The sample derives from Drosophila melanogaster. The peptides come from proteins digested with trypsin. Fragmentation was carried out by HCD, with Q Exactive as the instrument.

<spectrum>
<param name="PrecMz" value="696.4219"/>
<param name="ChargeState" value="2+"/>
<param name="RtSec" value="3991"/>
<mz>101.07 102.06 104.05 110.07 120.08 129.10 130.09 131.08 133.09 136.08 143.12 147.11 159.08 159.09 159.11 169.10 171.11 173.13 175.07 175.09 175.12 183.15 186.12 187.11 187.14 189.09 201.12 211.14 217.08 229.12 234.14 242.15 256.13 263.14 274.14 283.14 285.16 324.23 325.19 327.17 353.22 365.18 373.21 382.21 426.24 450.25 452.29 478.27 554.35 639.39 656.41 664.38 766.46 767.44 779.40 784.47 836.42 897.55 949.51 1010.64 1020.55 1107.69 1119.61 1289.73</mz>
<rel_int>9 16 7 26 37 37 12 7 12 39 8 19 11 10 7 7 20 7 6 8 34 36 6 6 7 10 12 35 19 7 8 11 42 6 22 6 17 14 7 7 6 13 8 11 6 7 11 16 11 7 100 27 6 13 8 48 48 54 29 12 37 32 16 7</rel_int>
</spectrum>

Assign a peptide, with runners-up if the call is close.
IGNPLLQPGTLIR
Chance of being right: 0.99
Other contenders: -

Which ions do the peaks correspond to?
101.07: imm(Q), 143.12: a2, 171.11: b2, 175.12: y1, 256.13: internal PGT, 283.14: internal QPG, 285.16: b3, 324.23: internal PLL, 325.19: internal NPL, 365.18: b4-NH3, 382.21: b4, 452.29: internal PLLQ, 478.27: b5-NH3, 554.35: y10++, 639.39: y6-NH3, 656.41: y6, 766.46: y7-H2O, 767.44: y7-NH3, 784.47: y7, 897.55: y8, 1010.64: y9, 1107.69: y10